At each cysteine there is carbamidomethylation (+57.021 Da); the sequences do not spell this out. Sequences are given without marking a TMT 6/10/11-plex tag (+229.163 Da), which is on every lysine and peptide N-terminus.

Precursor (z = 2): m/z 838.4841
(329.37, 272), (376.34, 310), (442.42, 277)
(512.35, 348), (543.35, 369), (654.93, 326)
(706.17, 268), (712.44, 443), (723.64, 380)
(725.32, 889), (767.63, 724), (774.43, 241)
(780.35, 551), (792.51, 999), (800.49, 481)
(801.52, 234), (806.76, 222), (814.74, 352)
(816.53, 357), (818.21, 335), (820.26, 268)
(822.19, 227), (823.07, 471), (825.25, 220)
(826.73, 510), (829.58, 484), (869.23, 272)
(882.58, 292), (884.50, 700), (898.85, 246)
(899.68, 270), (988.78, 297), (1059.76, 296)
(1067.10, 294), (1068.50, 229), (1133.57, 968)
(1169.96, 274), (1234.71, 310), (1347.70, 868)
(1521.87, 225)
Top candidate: VITPEDLLFLMR (0.90)
Mods: only the fixed ones
Chemical formula: C75[13C]4H131N16[15N]O20S
Calculated mass: 1674.9582 Da
Share of listed intensity explained: 34%
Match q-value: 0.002
Protein match: Transcription initiation protein SPT3 homolog (SUPT3H, O75486)
Protein positions: 77-88
Order not fixed by the main ion series: P4-D6, L7-R12
Fragment annotation: y6 792.51, y9 1133.57, y11 1347.70, b6 884.50, precursor-H2O++ 829.58, b3 543.35, y10 1234.71, b2 442.42, b1 329.37, y6-H2O 774.43

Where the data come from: Sample from Homo sapiens. The peptides come from proteins digested with trypsin. Note that the data were acquired on Orbitrap Fusion Lumos with CID fragmentation. Low-resolution MS/MS; allow 0.5 m/z on fragment masses.